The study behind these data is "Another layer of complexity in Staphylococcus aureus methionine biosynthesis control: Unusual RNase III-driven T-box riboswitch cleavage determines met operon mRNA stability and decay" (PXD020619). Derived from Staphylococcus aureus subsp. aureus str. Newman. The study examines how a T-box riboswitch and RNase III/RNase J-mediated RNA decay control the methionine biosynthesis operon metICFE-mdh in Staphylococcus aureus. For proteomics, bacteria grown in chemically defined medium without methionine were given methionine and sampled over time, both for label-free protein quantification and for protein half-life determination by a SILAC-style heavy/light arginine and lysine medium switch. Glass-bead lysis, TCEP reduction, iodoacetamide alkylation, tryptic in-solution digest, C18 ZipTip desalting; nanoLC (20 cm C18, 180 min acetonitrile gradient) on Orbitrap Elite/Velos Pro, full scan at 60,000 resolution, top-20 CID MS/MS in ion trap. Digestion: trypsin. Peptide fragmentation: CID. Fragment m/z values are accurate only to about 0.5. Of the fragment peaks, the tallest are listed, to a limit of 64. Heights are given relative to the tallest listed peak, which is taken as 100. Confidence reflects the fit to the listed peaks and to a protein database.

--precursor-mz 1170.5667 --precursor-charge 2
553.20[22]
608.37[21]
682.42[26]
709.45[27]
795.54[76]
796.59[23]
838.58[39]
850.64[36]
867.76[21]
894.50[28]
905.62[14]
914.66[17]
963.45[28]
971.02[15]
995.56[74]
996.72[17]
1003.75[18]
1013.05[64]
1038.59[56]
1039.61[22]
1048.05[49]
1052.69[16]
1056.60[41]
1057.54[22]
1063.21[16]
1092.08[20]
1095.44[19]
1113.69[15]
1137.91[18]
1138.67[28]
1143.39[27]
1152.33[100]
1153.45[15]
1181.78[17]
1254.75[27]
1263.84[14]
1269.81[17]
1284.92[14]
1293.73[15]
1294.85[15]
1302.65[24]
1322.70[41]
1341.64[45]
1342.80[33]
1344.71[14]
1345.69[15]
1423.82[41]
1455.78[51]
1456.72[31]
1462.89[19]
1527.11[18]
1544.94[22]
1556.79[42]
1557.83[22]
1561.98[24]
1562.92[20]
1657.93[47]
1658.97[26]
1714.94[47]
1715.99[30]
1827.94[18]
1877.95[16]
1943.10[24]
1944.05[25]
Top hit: DISPIEDFTGNLSLEFVDYR[Label:13C(6)15N(4)]
How sure: 0.90
Modified residues: a heavy SILAC label on R20 | Molecular formula: C99[13C]6H156N20[15N]4O36 | Calculated mass: 2339.1197 Da | Precursor error: -0.4 ppm | Matched intensity: 20% | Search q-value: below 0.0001 | Source protein: DNA-directed RNA polymerase subunit beta (rpoB, A6QEJ4) | Protein positions: 51-70 | Taxon: Staphylococcus aureus | Order taken from the database: D1-I2, P4-F8, G10-L12, S13-L14, F16-V17, D18-R20
Peak assignments: 709.45 -> y5+ | 838.58 -> y6+ | 1013.05 -> y17++ | 1038.59 -> y8+ | 1039.61 -> y8+ isotope | 1056.60 -> y18++ | 1302.65 -> b12+ | 1322.70 -> y11+ | 1423.82 -> y12+ | 1877.95 -> b17+